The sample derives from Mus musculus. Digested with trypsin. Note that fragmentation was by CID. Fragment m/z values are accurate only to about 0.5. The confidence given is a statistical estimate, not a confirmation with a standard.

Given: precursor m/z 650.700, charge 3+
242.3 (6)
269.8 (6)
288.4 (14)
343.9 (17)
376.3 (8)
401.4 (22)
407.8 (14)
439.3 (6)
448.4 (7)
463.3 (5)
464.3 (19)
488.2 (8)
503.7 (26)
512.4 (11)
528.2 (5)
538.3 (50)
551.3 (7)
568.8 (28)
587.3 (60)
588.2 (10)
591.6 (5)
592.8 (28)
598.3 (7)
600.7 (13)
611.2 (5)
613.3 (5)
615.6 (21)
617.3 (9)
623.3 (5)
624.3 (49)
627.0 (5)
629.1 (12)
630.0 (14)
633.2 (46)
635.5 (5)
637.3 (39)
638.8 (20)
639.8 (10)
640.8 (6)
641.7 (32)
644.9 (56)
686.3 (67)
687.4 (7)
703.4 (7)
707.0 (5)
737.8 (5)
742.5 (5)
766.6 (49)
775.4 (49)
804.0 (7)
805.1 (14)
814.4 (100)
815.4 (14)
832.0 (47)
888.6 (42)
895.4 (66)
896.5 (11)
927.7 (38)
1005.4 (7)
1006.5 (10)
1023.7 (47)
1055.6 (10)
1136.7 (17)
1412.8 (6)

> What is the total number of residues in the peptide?
14 residues in total.

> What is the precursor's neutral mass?
Result 1949.078 Da; calc: (m/z − 1.00728) × 3.

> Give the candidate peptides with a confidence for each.
[TMT6plex]-EEVVQLQEEVHLLR - 99%

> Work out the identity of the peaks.
- b(5), 814.4
- b(4), 686.3
- y(7), 895.4
- b(3), 587.3
- precursor-18^3, 644.9
- y(4), 538.3
- y(6), 766.6
- b(11)^2, 775.4
- y(8), 1023.7
- b(12)^2, 832.0
- y(10)^2, 633.2
- b(13)^2, 888.6
- y(5), 637.3
- b(6), 927.7
- y(9)^2, 568.8
- b(8)^2, 592.8
- y(3), 401.4
- b(6)^2, 464.3
- y(9), 1136.7
- b(4)^2, 343.9
- b(5) isotope, 815.4
- y(2), 288.4
- b(5)^2, 407.8
- y(8)^2, 512.4
- y(7) isotope, 896.5
- b(7), 1055.6
- y(8)-17, 1006.5
- b(3) isotope, 588.2
- b(2), 488.2
- b(4) isotope, 687.4
- y(7)^2, 448.4
- y(4)^2, 269.8
- y(7)-18^2, 439.3
- b(10), 1412.8
- b(10)^2, 707.0
- b(7)^2, 528.2